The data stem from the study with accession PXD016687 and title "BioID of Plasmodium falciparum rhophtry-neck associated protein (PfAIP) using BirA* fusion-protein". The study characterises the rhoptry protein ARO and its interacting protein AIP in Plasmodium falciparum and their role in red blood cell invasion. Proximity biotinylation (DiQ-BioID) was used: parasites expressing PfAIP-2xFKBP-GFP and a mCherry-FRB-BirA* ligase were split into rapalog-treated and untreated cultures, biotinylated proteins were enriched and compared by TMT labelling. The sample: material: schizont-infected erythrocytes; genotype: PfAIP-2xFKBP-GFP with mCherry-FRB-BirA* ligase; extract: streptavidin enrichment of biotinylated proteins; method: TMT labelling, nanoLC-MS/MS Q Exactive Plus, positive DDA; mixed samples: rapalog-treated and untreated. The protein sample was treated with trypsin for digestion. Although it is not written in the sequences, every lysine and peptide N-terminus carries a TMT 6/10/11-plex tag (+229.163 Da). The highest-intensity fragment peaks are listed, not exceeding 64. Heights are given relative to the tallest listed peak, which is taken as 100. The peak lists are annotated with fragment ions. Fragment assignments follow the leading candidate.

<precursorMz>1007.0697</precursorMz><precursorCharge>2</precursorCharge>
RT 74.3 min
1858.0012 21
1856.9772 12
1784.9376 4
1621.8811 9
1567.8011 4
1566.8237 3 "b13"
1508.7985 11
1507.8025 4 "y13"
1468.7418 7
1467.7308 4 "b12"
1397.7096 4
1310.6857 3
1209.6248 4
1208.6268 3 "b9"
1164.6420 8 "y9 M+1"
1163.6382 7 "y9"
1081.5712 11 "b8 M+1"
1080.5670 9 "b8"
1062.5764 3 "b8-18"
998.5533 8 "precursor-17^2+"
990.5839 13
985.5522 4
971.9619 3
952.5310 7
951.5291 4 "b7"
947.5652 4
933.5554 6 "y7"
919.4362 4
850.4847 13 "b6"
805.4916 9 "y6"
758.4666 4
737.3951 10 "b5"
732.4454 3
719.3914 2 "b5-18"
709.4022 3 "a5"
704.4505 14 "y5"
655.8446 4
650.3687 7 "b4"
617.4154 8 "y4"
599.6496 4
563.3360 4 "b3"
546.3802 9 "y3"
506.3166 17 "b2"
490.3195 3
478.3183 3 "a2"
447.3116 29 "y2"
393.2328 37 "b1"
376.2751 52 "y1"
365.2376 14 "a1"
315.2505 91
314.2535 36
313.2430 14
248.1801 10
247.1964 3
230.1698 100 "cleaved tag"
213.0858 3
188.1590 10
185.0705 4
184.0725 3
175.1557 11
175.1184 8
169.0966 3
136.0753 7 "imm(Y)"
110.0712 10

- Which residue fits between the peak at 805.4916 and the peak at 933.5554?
  That is a gap of 128.0638, so it matches glutamine (Q) (residue mass 128.0586).

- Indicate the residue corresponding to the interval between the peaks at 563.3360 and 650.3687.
  The two peaks differ by 87.0327; this matches serine (S), residue mass 87.0320.

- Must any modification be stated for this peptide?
  No.

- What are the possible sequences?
  YLGSSLTEQTSAVAK (prob. 99%)